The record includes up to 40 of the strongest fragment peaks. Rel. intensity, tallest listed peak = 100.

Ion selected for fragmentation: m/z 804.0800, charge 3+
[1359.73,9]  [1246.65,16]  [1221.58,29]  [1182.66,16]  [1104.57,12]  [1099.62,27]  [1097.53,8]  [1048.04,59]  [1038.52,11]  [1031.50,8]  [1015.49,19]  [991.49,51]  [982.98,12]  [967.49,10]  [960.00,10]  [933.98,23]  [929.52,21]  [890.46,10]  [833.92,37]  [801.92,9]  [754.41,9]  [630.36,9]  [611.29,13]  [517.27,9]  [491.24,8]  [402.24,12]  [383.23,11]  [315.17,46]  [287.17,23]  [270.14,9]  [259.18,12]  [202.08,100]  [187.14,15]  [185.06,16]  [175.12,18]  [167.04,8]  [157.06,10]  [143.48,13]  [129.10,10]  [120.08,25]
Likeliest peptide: SNILDSIC(+57.02)FIM(+15.99)GINK(+58.01)LDNIR (doubtful, 35%); or something else (leaning, 65%)
Neutral mass: 2409.218 Da
Matched peaks: 175.12 [y1 +R], 402.24 [y3 +NI], 517.27 [y4 +D], 630.36 [y5 +L], 754.41 [y12^2], 202.08 [b2 +SN], 315.17 [b3 +I], 982.98 [y16-H2O^2], 185.06 [b2-NH3], 287.17 [a3], 120.08 [imm(F)]

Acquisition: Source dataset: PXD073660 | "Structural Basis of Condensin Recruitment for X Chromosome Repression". The specimen is from Caenorhabditis elegans. Proteins were cut into peptides with trypsin. Run on Orbitrap Ascend.